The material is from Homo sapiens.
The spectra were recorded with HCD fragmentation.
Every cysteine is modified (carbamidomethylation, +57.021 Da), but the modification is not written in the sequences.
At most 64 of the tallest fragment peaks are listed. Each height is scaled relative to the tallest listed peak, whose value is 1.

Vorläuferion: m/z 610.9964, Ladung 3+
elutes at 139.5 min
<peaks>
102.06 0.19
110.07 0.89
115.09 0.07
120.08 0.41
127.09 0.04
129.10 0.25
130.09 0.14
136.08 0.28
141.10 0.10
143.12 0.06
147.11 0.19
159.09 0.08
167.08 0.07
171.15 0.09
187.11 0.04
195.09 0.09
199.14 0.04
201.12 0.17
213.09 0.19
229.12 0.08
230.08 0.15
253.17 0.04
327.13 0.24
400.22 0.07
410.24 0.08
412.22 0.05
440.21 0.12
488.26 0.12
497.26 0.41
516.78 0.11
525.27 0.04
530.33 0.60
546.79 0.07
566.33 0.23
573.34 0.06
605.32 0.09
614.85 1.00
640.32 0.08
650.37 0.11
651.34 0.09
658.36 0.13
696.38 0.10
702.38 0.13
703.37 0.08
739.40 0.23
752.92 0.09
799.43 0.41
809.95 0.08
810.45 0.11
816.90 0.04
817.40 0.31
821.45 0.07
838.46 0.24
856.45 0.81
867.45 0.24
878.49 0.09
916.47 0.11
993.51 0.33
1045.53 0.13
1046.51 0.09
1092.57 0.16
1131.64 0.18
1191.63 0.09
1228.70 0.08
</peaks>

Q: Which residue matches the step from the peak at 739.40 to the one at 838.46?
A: It works out to 99.06, which fits valine (V) (residue mass 99.07).

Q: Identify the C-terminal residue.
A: Glutamate (E).

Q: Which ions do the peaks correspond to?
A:
102.06 imm(E)
110.07 imm(H)
171.15 int. VV-CO
195.09 int. HG
199.14 int. VV
201.12 int. LS
213.09 b2
229.12 int. DL
230.08 int. N(deam)N
327.13 b3
400.22 y7++
440.21 b4
488.26 b9++
497.26 y9++
516.78 b10++
530.33 y4
546.79 y10++
605.32 precursor-NH3+++
640.32 b6
651.34 b13++
696.38 y13++
702.38 y6
739.40 b7
752.92 y14++
799.43 y7
809.95 y15++
810.45 y15++ 13C
821.45 b8-NH3
838.46 b8
856.45 y8
867.45 y16++
993.51 y9
1092.57 y10
1191.63 y11

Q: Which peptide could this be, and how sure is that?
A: {"PN(deam)NLSLVVHGPGDLRLE": 0.98}

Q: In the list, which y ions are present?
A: y4, y6, y7, y8, y9, y10, y11, y13, y14, y15 and y16.

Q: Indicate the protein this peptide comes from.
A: Sorbitol dehydrogenase (SORD, Q00796), residues 7 to 23.